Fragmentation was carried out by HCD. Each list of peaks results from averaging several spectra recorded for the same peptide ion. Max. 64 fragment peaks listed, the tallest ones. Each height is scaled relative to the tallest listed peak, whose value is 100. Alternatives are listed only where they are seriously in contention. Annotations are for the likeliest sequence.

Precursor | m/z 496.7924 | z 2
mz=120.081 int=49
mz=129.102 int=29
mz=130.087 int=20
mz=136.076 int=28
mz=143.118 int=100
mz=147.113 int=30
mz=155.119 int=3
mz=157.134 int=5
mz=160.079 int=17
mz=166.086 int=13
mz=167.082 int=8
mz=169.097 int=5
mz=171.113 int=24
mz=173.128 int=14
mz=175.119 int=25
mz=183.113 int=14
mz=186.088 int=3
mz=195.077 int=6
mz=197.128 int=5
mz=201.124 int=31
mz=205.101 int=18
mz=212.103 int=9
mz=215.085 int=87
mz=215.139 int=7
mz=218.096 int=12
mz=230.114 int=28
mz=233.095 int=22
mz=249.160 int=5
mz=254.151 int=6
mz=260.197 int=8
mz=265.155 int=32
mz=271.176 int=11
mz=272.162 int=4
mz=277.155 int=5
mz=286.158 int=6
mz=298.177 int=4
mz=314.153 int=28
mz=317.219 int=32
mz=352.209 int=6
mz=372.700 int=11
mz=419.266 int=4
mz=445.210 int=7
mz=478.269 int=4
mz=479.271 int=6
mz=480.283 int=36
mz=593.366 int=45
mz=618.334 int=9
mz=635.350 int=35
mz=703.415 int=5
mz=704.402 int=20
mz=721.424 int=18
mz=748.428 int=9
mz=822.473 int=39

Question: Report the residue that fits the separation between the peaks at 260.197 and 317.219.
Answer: The step is 57.022; glycine (G) has residue mass 57.021 and matches it.

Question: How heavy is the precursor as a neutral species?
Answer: 991.570 Da, where the mass equals 2 times (m/z − 1.00728).

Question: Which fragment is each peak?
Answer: 143.118 is a2 | 593.366 is y5 | 822.473 is y7 | 480.283 is y4 | 317.219 is y3 | 147.113 is y1 | 129.102 is y1-H2O | 230.114 is int TQ | 136.076 is Imm-Y | 171.113 is b2 | 130.087 is y1-NH3 | 704.402 is y6-NH3 | 721.424 is y6 | 212.103 is int TQ-H2O | 260.197 is y2 | 215.139 is int LT | 254.151 is b3-H2O | 249.160 is int LY-CO | 277.155 is int LY | 197.128 is int LT-H2O | 272.162 is b3

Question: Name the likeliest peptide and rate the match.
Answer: GLTQLYGLK
Estimated confidence: 99%